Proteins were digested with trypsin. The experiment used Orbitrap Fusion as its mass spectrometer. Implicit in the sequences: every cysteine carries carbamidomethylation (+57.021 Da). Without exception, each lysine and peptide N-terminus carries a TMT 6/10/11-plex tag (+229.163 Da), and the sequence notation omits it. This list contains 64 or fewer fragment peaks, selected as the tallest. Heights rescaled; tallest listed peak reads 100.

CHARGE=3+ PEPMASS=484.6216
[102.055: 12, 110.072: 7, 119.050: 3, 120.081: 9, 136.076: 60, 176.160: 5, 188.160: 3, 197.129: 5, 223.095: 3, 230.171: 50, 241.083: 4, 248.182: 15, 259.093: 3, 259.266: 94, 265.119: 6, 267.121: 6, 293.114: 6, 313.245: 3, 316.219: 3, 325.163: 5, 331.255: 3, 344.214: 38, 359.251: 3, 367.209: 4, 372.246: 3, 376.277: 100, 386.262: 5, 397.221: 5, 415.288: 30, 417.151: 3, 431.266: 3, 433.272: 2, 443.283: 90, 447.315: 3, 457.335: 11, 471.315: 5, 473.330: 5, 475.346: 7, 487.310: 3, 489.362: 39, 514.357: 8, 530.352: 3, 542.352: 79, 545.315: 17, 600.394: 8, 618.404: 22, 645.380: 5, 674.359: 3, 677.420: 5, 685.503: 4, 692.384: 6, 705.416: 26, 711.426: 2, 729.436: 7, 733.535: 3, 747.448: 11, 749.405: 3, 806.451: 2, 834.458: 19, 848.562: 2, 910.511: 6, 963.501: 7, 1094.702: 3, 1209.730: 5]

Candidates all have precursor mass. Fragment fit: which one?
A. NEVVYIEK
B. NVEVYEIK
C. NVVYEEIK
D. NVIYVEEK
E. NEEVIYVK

C

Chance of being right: 0.99
Peak labels: 376.28 (y1), 443.28 (b2), 542.35 (b3), 136.08 (Imm-Y), 230.17 (cleaved tag), 489.36 (y2), 344.21 (b1), 415.29 (a2), 705.42 (b4), 618.40 (y3), 834.46 (b5), 102.06 (Imm-E), 747.45 (y4), 514.36 (a3), 600.39 (y3-H2O), 963.50 (b6), 729.44 (y4-H2O), 293.11 (int. YE), 910.51 (y5), 265.12 (int. YE-CO), 677.42 (a4), 241.08 (int. EE-H2O), 316.22 (a1), 359.25 (y1-NH3), 259.09 (int. EE)